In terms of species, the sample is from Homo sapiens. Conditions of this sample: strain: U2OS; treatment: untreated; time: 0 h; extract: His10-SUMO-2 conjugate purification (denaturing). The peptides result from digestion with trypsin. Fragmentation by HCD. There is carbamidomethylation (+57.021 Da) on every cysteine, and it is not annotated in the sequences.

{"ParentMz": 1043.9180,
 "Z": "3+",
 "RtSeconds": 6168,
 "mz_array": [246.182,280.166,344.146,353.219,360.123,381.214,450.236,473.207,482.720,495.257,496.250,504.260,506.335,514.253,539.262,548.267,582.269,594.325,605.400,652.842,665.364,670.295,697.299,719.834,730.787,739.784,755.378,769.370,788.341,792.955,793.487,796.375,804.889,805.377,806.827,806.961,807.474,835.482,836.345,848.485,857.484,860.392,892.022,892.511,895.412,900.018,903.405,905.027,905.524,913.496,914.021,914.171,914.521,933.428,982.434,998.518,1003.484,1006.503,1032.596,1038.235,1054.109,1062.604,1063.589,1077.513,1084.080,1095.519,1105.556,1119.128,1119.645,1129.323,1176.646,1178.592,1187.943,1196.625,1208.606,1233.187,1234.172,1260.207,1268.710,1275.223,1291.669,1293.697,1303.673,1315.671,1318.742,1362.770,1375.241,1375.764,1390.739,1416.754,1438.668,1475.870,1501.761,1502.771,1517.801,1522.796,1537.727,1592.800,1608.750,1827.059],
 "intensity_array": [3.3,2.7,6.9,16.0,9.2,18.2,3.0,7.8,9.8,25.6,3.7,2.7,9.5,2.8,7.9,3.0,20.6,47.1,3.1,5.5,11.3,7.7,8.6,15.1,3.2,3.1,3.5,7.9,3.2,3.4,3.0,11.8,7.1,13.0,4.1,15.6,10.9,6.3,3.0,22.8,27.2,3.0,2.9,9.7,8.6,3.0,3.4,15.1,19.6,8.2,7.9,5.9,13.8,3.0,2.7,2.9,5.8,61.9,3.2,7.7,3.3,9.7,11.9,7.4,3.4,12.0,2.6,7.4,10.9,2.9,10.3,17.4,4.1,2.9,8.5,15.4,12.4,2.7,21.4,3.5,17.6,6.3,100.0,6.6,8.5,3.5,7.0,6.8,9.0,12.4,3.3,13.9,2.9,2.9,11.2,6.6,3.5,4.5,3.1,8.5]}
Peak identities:
1303.673 y11
1006.503 y8
594.325 b6
857.484 b16²⁺
495.257 b5
848.485 b16-H2O²⁺
1268.710 y22²⁺
582.269 y4
905.524 b17-NH3²⁺
381.214 b4
353.219 a4
806.961 b15²⁺
1233.187 y21²⁺
905.027 b17-H2O²⁺
1475.870 b14
914.521 b17²⁺ M+1
1416.754 y12
796.375 y6
665.364 b7
1517.801 y13
1119.645 b11
1176.646 y20²⁺
1062.604 b20²⁺
697.299 y5
1827.059 b17
914.021 b17²⁺
1038.235 parent-NH3³⁺
1119.128 y19²⁺
1375.241 y24²⁺
1362.770 b13
1054.109 b20-NH3²⁺
1260.207 y22-NH3²⁺
1105.556 y9
Candidate peptides:
1. [-17.0265]-QGLVNVALDILSRIHTIPTVPIVDCFQK, 90%
Monoisotopic mass: 3128.7056 Da; Error: +8.5 ppm; Explained intensity: 59%; Observed mass: 3128.732 Da; Order not shown by the fragments: Q1-V4, S12-R13, P18-T19, P21-I22, C25-K28